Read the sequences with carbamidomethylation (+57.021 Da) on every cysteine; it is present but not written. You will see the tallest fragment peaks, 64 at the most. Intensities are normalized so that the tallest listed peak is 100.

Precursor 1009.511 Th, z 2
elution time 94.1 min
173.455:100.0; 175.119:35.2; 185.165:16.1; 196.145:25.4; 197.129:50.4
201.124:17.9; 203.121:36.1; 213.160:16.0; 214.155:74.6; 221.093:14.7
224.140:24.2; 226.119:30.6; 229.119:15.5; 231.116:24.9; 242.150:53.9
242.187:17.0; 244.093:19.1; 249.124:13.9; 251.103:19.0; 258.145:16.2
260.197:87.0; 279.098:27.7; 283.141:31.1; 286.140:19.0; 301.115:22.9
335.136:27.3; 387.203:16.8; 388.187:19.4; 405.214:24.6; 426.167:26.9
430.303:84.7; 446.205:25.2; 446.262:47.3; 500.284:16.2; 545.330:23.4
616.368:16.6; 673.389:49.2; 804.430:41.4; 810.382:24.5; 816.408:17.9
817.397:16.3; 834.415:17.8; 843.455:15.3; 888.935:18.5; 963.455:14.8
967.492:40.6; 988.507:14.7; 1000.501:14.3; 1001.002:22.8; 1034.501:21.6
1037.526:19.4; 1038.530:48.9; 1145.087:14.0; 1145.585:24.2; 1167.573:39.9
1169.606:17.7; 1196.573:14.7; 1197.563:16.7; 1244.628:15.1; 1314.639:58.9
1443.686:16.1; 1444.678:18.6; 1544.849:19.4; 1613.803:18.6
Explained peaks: y2 = 260.197 | y4 = 430.303 | y5 = 545.330 | y6 = 616.368 | y7 = 673.389 | y8 = 804.430 | y9 = 967.492 | y10 = 1038.530 | y11 = 1167.573 | y12 = 1314.639 | y15 = 1613.803 | y16^2 = 888.935 | b2 = 242.150 | b3 = 405.214 | y2-18 = 242.187 | b2-18 = 224.140 | b3-18 = 387.203 | b3-17 = 388.187 | b7-17 = 834.415 | b8-17 = 963.455 | b9-17 = 1034.501 | b10-18 = 1196.573 | b10-17 = 1197.563 | a2 = 214.155 | precursor-18^2 = 1000.501 | precursor-17^2 = 1001.002 | int(YG) = 221.093 | int(GAD) = 244.093 | int(DGI) = 286.140 | int(GADG) = 301.115 | int(YGN) = 335.136
Match: QLYGNKFEAYMGADGILK (prob. 99%)
Modified residues: none
Molecular formula: C92H140N22O27S
Matched intensity: 54%
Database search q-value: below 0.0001
From protein: DNA-directed RNA polymerase subunit beta' (rpoC, Q8RHI7)
Residues: 159-176
Species: Fusobacterium nucleatum
Precursor neutral mass: 2017.007 Da
Residues the ladder does not order: Q1-L2, G4-K6, G15-I16, L17-K18

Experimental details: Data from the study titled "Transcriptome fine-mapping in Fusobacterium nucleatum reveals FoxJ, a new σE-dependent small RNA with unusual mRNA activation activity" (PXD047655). Source species: Fusobacterium nucleatum subsp. nucleatum ATCC 23726. Sample details: strain: ATCC 23726; material: cells; genome: NZ_CP028109.1. Enzymatic digestion was performed using trypsin. Instrument: Orbitrap Fusion (fragmentation by HCD).